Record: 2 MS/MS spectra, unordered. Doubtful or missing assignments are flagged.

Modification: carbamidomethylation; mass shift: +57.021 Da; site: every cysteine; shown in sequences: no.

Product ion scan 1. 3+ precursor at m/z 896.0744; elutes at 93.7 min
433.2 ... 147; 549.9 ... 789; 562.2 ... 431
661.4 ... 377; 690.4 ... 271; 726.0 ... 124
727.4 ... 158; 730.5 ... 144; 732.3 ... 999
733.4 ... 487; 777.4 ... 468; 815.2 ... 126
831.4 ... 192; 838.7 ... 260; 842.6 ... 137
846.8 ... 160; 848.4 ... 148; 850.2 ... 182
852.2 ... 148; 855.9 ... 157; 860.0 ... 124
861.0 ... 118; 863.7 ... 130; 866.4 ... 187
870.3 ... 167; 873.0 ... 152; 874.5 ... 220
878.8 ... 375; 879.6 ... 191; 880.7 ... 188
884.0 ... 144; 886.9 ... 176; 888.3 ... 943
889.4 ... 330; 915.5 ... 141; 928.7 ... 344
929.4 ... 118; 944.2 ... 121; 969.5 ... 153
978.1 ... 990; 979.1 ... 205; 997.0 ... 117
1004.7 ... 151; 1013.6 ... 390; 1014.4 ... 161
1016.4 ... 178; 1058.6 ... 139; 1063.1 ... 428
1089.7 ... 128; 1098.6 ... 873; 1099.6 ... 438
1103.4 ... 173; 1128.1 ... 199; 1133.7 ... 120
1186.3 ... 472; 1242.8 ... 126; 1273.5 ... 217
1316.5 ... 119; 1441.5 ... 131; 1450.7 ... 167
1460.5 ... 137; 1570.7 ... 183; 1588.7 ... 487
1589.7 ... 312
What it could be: {"TTIPEEEEEEEE[Methyl]EPIGVAVEEER": "45%", "TTIPEEEEEE[Methyl]EEEPIGVAVEEER": "15%", "TTIPEEEEEEEEE[Methyl]PIGVAVEEER": "15%", "TTIPEEEEEEE[Methyl]EEPIGVAVEEER": "15%", "something unlisted": "10%"}
Too few site-determining ions to place the modification firmly.
Peak labels, assuming the first:
* 433.2 = y3
* 562.2 = y4
* 661.4 = y5
* 732.3 = y6
* 831.4 = y7
* 888.3 = y8
* 1098.6 = y10
* 549.9 = y10++
* 815.2 = y14++
* 944.2 = y16++
* 1186.3 = y20++
* 1242.8 = y21++
* 929.4 = b8
* 1058.6 = b9
* 1316.5 = b11
* 730.5 = b12++
* 1588.7 = b13
* 928.7 = b16++
* 978.1 = b17++
* 1013.6 = b18++
* 1063.1 = b19++
* 1441.5 = b12-H2O
* 870.3 = y8-H2O or y15-H2O++
* 733.4 = y6 isotope
* 889.4 = y8 isotope
* 1099.6 = y10 isotope
* 1589.7 = b13 isotope

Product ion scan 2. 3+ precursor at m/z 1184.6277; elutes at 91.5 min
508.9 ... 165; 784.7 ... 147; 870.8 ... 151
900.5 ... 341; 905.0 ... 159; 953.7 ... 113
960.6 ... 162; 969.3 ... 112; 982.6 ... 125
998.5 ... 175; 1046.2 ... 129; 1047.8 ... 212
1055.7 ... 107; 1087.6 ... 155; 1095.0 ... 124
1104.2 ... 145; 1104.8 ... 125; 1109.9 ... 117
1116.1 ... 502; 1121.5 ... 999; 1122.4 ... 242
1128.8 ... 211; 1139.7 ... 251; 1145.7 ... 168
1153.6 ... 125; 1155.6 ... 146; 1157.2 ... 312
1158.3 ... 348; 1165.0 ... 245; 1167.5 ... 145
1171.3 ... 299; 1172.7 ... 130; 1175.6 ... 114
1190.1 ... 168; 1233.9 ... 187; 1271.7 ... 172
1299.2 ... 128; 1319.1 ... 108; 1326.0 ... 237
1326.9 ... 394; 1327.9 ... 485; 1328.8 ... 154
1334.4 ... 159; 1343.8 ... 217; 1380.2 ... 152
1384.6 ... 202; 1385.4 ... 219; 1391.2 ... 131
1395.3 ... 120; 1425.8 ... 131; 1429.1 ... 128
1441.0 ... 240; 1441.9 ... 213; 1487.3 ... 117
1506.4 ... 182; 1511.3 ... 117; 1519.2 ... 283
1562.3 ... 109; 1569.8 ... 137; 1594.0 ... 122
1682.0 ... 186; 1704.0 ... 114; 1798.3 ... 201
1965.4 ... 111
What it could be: {"TSPQQ[Deamidated]KLIIVEGCQRQGAIVAVTGDGVNDSPALK via the M+1 peak": "35%", "TSPQ[Deamidated]QKLIIVEGCQRQGAIVAVTGDGVNDSPALK via the M+1 peak": "25%", "TSPQQKLIIVEGCQ[Deamidated]RQGAIVAVTGDGVNDSPALK via the M+1 peak": "15%", "TSPQQKLIIVEGCQRQ[Deamidated]GAIVAVTGDGVNDSPALK via the M+1 peak": "15%"}
Peak labels, assuming the first:
* 900.5 = y9
* 1343.8 = y14
* 1128.8 = y22++
* 1157.2 = y23++
* 1327.9 = y26++
* 1384.6 = y27++
* 1441.0 = y28++
* 1569.8 = y30++
* 1682.0 = y32++
* 1121.5 = y32+++
* 870.8 = b15++
* 1104.8 = b20++
* 1190.1 = b22++
* 1519.2 = b29++
* 1562.3 = b30++
* 1155.6 = y12-H2O
* 1046.2 = b19-H2O++
* 1395.3 = b27-H2O++
* 982.6 = a9
* 998.5 = b18++ or y10-NH3

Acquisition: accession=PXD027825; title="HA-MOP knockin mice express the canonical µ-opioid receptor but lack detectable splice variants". Sample organism: Mus musculus. Digested with trypsin. The mass spectrometer used was LTQ Orbitrap Velos, with CID as the fragmentation method. Fragments were measured at unit resolution, so match them within 0.5 m/z.